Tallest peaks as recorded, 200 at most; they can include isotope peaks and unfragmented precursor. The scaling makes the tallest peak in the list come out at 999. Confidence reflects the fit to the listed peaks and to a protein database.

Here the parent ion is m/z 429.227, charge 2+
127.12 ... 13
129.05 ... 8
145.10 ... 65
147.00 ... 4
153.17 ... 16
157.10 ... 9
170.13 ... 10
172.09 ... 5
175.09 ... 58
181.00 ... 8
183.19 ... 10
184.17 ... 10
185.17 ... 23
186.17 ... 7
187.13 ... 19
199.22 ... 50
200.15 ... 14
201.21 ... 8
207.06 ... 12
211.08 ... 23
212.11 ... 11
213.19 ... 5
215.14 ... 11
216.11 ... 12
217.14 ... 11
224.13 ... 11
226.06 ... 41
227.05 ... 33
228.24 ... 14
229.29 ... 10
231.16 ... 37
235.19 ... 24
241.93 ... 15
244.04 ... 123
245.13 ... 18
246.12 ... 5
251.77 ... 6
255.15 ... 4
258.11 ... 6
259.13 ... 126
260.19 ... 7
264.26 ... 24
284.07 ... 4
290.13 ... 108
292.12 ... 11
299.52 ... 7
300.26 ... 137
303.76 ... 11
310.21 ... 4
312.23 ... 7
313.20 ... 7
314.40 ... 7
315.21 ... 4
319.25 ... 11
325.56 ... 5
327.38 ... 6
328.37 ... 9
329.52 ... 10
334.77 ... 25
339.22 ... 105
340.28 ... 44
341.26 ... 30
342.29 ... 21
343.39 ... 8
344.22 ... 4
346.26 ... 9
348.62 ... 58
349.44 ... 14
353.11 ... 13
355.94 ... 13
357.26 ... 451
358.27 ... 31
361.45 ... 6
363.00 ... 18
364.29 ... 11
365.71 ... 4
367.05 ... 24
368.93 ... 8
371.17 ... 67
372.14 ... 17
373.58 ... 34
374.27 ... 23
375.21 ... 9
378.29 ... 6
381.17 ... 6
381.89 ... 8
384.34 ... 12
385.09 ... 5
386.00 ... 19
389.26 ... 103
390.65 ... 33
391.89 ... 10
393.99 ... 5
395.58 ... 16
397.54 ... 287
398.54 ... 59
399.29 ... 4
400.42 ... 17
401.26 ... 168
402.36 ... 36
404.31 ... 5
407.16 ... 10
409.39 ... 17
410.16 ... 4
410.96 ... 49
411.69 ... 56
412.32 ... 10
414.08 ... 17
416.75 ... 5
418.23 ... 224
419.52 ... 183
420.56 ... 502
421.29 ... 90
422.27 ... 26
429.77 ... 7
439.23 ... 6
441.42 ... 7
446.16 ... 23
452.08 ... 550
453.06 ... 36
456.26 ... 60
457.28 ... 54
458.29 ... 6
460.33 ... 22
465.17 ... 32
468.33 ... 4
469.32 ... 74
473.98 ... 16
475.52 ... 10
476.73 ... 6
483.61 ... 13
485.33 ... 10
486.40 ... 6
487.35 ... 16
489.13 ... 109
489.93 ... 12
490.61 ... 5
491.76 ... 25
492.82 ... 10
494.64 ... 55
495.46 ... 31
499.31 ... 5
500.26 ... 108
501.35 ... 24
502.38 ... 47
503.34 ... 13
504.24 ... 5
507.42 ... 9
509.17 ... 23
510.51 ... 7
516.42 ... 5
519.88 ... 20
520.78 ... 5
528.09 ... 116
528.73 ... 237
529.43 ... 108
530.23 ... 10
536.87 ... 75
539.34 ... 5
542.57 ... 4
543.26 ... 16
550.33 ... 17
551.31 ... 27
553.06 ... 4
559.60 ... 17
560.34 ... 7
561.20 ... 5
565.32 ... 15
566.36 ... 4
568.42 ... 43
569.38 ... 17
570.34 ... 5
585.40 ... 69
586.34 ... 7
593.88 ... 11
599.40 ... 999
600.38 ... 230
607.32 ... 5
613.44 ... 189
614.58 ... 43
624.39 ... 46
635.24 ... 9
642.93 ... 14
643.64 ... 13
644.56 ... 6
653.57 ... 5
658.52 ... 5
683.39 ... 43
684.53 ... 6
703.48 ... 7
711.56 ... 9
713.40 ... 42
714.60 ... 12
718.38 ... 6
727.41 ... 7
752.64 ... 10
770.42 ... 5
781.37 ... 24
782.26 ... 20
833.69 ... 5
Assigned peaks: [(145.10, "b2"), (175.09, "y1"), (231.16, "a3"), (259.13, "b3"), (290.13, "y2"), (300.26, "y5++"), (339.22, "b4-NH3"), (357.26, "y6++"), (389.26, "y3"), (420.56, "precursor-H2O++"), (469.32, "b5"), (502.38, "y4"), (503.34, "y4 isotope"), (551.31, "b6-NH3"), (568.42, "b6"), (569.38, "b6 isotope"), (599.40, "y5"), (600.38, "y5 isotope"), (683.39, "b7"), (684.53, "b7 isotope"), (713.40, "y6"), (714.60, "y6 isotope")]
Candidate: SGNPLVDR
Reliability: secure
Formula: C35H60N12O13
Theoretical neutral mass: 856.4403 Da
Matched intensity: 39%
Bonds covered: 6 of 7
Source protein: RNA helicase (Tb04.2H8.840, Q583X9)
Organism: Trypanosoma brucei
Residues whose order the peaks leave open: S1-G2

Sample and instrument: The sample derives from Trypanosoma brucei brucei TREU927. Enzyme used for proteolysis: trypsin. The instrument used was LTQ Orbitrap Elite. Fragment masses are of low resolution, good to about 0.5 m/z.